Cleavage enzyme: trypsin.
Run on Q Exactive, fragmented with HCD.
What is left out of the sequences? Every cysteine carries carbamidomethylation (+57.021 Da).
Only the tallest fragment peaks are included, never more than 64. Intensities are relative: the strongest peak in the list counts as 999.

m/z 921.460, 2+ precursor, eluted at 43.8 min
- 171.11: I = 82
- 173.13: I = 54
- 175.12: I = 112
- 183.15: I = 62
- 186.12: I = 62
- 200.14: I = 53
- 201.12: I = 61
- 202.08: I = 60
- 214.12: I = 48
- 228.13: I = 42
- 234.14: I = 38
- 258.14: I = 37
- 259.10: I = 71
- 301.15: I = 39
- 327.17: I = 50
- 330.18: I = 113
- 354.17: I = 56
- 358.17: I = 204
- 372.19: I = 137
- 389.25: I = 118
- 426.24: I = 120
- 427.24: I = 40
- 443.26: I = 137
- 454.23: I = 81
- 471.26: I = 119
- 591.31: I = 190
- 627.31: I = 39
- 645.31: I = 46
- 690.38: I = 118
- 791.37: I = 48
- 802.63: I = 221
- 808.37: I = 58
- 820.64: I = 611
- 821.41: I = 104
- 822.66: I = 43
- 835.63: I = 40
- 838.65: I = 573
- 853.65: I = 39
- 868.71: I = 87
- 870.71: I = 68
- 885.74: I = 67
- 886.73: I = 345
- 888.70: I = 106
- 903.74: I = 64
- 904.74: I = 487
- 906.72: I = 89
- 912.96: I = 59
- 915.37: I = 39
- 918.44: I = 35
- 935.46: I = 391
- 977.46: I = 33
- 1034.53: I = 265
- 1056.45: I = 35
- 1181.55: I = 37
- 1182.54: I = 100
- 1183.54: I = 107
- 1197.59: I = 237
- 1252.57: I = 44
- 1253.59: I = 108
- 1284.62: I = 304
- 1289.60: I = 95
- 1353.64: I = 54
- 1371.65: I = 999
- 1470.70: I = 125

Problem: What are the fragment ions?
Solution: 175.12: y(1)+; 389.25: y(3)+; 591.31: y(5)+; 690.38: y(6)+; 821.41: y(7)+; 935.46: y(8)+; 1034.53: y(9)+; 1197.59: y(10)+; 1284.62: y(11)+; 1371.65: y(12)+; 1470.70: y(13)+; 171.11: b(2)+; 258.14: b(3)+; 372.19: b(4)+; 471.26: b(5)+; 645.31: b(7)+; 808.37: b(8)+; 918.44: y(8)-NH3+; 1353.64: y(12)-H2O+; 354.17: b(4)-H2O+; 454.23: b(5)-NH3+; 627.31: b(7)-H2O+; 443.26: a(5)+; 912.96: prec-NH3++; 186.12: internal-NV-CO; 202.08: internal-SN; 214.12: internal-NV; 259.10: internal-GSN; 301.15: internal-SNV; 358.17: internal-GSNV

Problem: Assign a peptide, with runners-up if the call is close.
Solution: IGSNVSSYVNMVSDTLR (prob. 0.99)